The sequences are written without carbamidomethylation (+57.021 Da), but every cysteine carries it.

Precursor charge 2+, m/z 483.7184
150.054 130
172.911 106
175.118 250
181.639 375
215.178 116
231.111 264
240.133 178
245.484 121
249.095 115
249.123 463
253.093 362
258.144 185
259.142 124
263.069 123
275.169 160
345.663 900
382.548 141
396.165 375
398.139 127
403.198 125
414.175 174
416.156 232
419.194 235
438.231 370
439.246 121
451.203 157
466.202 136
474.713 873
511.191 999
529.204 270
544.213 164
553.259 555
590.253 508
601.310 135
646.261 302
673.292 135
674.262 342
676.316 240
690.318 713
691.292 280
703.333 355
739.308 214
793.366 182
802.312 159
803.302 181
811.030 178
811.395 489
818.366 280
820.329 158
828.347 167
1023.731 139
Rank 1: EFHDYQK
Posterior probability: 99%
Mods: none; Mass error: -2.1 ppm; Explained intensity: 56%; Bond coverage: 6 of 6; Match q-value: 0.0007; Source protein: Tricalbin-3 (TCB3, Q03640); Protein's organism: Saccharomyces cerevisiae; Residues whose order the peaks leave open: none
Fragment ions: 275.17 y2 +QK | 438.23 y3 +Y | 553.26 y4 +D | 690.32 y5 +H | 345.66 y5 2+ | 419.19 y6 2+ +F | 414.18 b3 +EFH | 529.20 b4 +D | 820.33 b6 +YQ | 258.14 y2-NH3 | 673.29 y5-NH3 | 396.17 b3-H2O | 511.19 b4-H2O | 674.26 b5-H2O | 802.31 b6-H2O | 803.30 b6-NH3 | 249.12 a2 | 474.71 p-H2O 2+ | 253.09 internal-HD | 416.16 internal-HDY | 544.21 internal-HDYQ

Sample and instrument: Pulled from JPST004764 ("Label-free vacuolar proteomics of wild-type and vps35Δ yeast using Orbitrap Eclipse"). Organism(s): Saccharomyces cerevisiae. The sample: strain: BY4741; material: isolated vacuoles; genotype: wild type; time: stationary phase. Proteolysis: trypsin. The mass spectrometer used was Orbitrap Eclipse, with HCD as the fragmentation method.